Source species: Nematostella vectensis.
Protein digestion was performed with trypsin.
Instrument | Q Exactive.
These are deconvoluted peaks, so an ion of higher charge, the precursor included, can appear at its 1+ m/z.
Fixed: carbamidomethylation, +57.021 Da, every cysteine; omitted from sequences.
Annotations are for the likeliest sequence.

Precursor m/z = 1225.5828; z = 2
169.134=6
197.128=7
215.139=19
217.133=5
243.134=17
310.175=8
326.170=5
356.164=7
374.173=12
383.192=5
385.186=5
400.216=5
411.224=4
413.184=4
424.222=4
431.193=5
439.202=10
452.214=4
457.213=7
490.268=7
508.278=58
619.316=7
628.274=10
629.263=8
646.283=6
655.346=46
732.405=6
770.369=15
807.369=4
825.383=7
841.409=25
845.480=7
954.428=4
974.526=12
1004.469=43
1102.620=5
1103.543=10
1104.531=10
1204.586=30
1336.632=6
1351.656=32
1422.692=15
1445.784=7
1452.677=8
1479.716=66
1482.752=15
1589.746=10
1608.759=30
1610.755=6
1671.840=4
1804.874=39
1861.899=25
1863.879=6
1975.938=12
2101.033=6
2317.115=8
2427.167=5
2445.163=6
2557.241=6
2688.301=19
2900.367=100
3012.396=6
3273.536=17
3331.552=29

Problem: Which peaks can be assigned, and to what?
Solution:
1479.716	y13
508.278	y4
655.346	y5
1004.469	y8
1804.874	y16
1351.656	y11
1204.586	y10
1608.759	y14
841.409	y7
1861.899	y17
215.139	a2
243.134	b2
770.369	y6
1422.692	y12
374.173	b3
1975.938	y18
628.274	b6-H2O
1103.543	y9
1104.531	y20++
310.175	y2
629.263	b6-NH3
490.268	y4-H2O
356.164	b3-H2O
457.213	b4-H2O
825.383	b8-NH3
197.128	int. PV
646.283	b6
169.134	int. PV-CO
383.192	int. GPVE
326.170	int. PVE
431.193	int. ADFP
954.428	b9-NH3
411.224	y3

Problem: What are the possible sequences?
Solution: EIMTNGPVEGAFTVYADFPTYK
Posterior probability: 99%
Other contenders: nothing close

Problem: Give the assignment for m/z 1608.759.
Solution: Identity of m/z 1608.759: y14 - the last 14 residues (EGAFTVYADFPTYK), charge 1+.

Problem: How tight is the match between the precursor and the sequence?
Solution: Expected m/z 1225.5829; deviation 0.0 ppm.